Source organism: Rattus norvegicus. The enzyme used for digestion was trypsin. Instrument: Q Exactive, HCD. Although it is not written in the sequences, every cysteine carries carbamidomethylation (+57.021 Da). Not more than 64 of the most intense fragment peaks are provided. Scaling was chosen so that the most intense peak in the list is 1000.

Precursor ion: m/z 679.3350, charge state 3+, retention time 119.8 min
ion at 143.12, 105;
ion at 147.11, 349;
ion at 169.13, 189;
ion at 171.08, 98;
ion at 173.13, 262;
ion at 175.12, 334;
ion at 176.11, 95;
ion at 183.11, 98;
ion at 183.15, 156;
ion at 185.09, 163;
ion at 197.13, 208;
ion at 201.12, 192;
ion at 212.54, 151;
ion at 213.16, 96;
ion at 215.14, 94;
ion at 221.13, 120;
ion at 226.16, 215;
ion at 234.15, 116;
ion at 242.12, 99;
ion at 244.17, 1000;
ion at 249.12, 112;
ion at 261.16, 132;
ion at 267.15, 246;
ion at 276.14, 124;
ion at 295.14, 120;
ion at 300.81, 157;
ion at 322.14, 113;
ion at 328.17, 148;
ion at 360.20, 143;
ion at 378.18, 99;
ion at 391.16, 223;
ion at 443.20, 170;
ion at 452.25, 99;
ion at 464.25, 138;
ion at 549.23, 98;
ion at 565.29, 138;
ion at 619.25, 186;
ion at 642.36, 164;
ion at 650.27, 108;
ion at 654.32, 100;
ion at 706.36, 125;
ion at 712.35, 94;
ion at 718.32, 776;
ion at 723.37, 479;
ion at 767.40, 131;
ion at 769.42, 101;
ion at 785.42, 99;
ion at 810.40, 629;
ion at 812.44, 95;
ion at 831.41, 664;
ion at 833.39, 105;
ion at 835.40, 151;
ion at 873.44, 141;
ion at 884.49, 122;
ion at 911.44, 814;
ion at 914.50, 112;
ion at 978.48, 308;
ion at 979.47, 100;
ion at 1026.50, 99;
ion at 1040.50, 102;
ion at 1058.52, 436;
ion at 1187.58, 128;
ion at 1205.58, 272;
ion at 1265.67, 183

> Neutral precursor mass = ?
M = (m/z − 1.00728) × 3 = 2034.983 Da.

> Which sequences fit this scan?
M[Oxidation]KDPMVIFFTSGTTGYPK
Confidence in the match: almost certain

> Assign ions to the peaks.
147.11 (y1) | 213.16 (internal-VI) | 221.13 (internal-FT-CO) | 226.16 (y2-H2O) | 244.17 (y2) | 249.12 (internal-FT) | 261.16 (internal-IF) | 267.15 (internal-FF-CO) | 276.14 (b2) | 295.14 (internal-FF) | 322.14 (internal-TGY) | 328.17 (internal-PMV) | 391.16 (b3) | 443.20 (internal-DPMV) | 464.25 (y4) | 565.29 (y5) | 619.25 (b5) | 718.32 (b6) | 723.37 (y7) | 810.40 (y8) | 831.41 (b7) | 911.44 (y9) | 978.48 (b8) | 1040.50 (y10-H2O) | 1058.52 (y10) | 1187.58 (y11-H2O) | 1205.58 (y11)

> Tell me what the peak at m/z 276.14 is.
The ion at m/z 276.14 is b2, corresponding to the first 2 residues (MK), charge 1+.

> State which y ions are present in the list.
y1, y2, y4, y5, y7, y8, y9, y10 and y11.